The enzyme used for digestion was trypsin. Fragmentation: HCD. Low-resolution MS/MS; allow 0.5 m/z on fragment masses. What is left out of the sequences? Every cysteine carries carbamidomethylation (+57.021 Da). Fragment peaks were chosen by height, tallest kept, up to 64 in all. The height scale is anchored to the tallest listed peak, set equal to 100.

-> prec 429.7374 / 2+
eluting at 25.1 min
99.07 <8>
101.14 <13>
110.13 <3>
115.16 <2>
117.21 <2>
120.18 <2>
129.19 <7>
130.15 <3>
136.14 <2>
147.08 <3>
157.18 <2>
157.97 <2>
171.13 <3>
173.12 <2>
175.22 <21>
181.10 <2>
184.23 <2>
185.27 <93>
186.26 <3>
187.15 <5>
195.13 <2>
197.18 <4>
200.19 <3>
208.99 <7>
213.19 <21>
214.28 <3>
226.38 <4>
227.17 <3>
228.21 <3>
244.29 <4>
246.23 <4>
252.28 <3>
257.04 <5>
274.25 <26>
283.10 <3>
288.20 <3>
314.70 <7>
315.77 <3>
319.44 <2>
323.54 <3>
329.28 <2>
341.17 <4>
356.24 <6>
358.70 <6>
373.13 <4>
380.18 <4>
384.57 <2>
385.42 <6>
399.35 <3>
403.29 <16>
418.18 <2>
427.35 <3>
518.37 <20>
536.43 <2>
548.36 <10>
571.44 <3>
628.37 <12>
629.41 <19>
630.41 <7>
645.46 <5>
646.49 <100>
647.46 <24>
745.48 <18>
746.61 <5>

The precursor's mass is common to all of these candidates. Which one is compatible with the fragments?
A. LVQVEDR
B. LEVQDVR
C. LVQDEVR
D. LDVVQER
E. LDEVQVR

Selected: C, LVQDEVR.

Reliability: very strong
Identified fragments:
157.18: y_1-H2O
175.22: y_1
185.27: a_2
213.19: b_2
274.25: y_2
403.29: y_3
518.37: y_4
628.37: y_5-H2O
629.41: y_5-NH3
630.41: y_5-NH3+i
646.49: y_5
647.46: y_5+i
745.48: y_6
746.61: y_6+i